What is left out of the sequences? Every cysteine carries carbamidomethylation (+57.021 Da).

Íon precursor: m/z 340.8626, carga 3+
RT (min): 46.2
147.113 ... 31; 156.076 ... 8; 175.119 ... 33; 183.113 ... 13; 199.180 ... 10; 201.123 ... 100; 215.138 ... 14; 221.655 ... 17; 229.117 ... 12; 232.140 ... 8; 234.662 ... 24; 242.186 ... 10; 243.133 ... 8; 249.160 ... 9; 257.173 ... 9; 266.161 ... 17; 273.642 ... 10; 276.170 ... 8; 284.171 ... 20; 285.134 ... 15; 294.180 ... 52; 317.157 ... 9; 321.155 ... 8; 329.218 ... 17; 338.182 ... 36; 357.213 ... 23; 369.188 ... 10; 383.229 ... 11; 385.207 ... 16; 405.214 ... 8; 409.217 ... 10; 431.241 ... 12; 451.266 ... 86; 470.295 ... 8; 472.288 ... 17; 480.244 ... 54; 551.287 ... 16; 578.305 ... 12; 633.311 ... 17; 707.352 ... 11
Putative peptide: LKDIAGEFK [99%]
Modifications: none | Formula: C47H77N11O14 | Cleavages seen: 6 of 8 | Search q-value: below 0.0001 | Source protein: Atlastin-3 (ATL3, Q6DD88) | Species: Homo sapiens | Neutral mass: 1019.566 Da
Explained peaks:
147.113,y1
242.186,b2
276.170,y2-H2O
294.180,y2
329.218,a3
357.213,b3
405.214,y3-H2O
470.295,b4
480.244,y4
551.287,y5

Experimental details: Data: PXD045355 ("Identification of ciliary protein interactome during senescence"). The biological material was derived from Homo sapiens. Experimental condition: strain: RPTEC/TERT1; material: renal proximal tubular epithelial cells; genotype: APEX2 only; extract: streptavidin enrichment of biotinylated proteins. Peptides were produced with trypsin as the protease. Mass spectrometer used: Q Exactive.